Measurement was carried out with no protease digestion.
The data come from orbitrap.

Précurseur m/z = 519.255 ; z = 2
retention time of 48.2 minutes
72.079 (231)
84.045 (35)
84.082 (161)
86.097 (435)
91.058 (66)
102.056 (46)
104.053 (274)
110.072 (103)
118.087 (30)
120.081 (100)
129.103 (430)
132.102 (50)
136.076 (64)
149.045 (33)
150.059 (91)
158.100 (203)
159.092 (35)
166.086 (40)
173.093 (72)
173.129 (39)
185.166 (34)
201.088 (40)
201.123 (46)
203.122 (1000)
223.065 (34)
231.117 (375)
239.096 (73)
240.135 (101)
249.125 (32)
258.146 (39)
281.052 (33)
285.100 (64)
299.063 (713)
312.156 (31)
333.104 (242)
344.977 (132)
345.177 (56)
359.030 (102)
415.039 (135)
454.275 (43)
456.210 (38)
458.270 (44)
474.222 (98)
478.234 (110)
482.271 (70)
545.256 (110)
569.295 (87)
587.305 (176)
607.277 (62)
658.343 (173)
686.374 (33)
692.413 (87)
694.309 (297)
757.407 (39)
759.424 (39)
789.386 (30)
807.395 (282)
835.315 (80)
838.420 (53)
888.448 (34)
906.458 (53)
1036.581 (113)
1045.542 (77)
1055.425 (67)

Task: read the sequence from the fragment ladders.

At charge 2+, a precursor m/z of 519.255 gives a neutral mass of 1036.495 Da.

The y-ion series, read from the C-terminus, with a start of 19.018 (water plus a proton):
y1 150.059: +131.041 = M
y 478.234: +328.175 = an unassigned stretch
y 607.277: +129.043 = E
y 694.309: +87.032 = S
y 807.395: +113.086 = L/I
y 906.458: +99.063 = V
From the final y ion to the full peptide (MH+): 131.04 = M

In the b series, reading runs from the N-terminus and begins at a proton (1.007):
b2 231.117: +230.110 = a gap (could be E + T, or M + V, in either order)
b 888.448: +657.331 = an unassigned stretch
How far from the last b ion to MH+ minus water? 131.04 = M

From these steps alone: MVLSE[328.175]M. Read L as L or I.

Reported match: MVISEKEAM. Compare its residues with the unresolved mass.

The gap of 328.175 is KEA, calculated 328.175.
Total: 1036.493 Da calculated, 1036.495 Da from the precursor.

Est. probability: 0.99
Peak labels: 203.122 -> a2; 86.097 -> imm. L/I; 231.117 -> b2; 694.309 -> y6; 807.395 -> y7; 104.053 -> imm. M; 72.079 -> imm. V; 84.082 -> imm. K-NH3; 478.234 -> y4; 240.135 -> internal EK-H2O; 474.222 -> internal SEKE; 150.059 -> y1; 173.093 -> internal EA-CO; 607.277 -> y5; 345.177 -> internal SEK; 906.458 -> y8; 201.123 -> internal IS; 102.056 -> imm. E; 201.088 -> internal EA; 258.146 -> internal EK; 173.129 -> internal IS-CO; 84.045 -> imm. E-H2O; 888.448 -> b8; 789.386 -> y7-H2O